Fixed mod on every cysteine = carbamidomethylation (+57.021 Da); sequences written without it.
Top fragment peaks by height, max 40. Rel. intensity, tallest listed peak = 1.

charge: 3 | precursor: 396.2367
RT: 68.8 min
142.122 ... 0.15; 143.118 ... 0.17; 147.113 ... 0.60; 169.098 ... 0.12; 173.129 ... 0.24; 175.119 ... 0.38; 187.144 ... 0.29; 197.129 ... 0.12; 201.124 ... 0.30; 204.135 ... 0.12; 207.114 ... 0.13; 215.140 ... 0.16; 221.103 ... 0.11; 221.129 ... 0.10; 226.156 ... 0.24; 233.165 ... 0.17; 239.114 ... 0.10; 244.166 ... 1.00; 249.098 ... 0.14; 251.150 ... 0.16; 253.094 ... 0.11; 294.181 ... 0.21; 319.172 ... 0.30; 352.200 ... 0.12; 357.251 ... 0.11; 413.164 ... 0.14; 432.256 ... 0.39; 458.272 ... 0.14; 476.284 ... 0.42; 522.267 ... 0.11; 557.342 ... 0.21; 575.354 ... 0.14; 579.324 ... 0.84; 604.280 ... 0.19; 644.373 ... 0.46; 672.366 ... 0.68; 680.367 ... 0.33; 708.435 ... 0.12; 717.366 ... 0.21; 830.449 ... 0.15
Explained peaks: y1 at 147.113; a2 at 201.124; y2-H2O at 226.156; y2 at 244.166; internal IHT at 352.200; y3 at 357.251; y6 at 708.435; b6 at 717.366; b7 at 830.449
Best hit: IDIHTHILPK
Conf.: 99%
Mods: none; Calculated mass: 1185.6870 Da; Precursor mass error: +1.1 ppm; Share of listed intensity explained: 28%; Bond coverage: 5 of 9; Neutral mass: 1185.688 Da

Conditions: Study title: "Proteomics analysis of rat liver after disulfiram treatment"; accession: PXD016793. Sample origin: Rattus norvegicus. Sample conditions: strain: Sprague-Dawley; material: liver; treatment: none (standard diet alone); dose: 0 mg/kg body weight; medium: standard diet; time: 12 weeks. Peptides were generated by digestion with trypsin. Fragmentation by HCD; spectra measured on Q Exactive.